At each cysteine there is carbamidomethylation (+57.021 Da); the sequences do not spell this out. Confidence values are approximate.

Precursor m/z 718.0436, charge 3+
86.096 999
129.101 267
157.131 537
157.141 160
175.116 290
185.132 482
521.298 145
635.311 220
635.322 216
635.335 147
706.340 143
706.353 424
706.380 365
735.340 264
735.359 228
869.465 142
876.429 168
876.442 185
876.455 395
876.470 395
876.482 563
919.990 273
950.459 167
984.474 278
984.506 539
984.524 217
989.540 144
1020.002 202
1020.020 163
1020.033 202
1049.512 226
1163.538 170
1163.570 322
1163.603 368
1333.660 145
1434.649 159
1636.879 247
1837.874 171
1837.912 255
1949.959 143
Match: LAETTYRDVNIGLANQFAR, probability 0.99
Molecular formula: C94H150N28O30 | Mass error: +0.8 ppm | Matched intensity: 53% | Bond coverage: 13 of 18 | Observed mass: 2151.109 Da
Assigned peaks: 86.096 = L/I immonium, 157.131 = a2, 175.116 = y1, 185.132 = b2, 635.322 = y5, 706.353 = y6, 869.465 = y15^2, 876.470 = y8, 919.990 = y16^2, 950.459 = b8, 984.506 = y17^2, 989.540 = y9, 1020.020 = y18^2, 1049.512 = b9, 1163.570 = b10, 1333.660 = b12, 1636.879 = y14, 1949.959 = y17-18

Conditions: The sample is from Streptomyces globisporus. Mycelium sonicated in ammonium bicarbonate, TCA/acetone precipitation, reduction, alkylation, trypsin/Lys-C digestion; microflow C18 LC (90 min gradient) on TripleTOF 5600, positive ESI, data-dependent acquisition. Experimental condition: strain: M1 (rhizosphere isolate); material: mycelium (intracellular proteins); time: 3 days; extract: tryptic/Lys-C peptides of TCA-precipitated protein. Protein cleavage by trypsin. Recorded on TripleTOF 5600.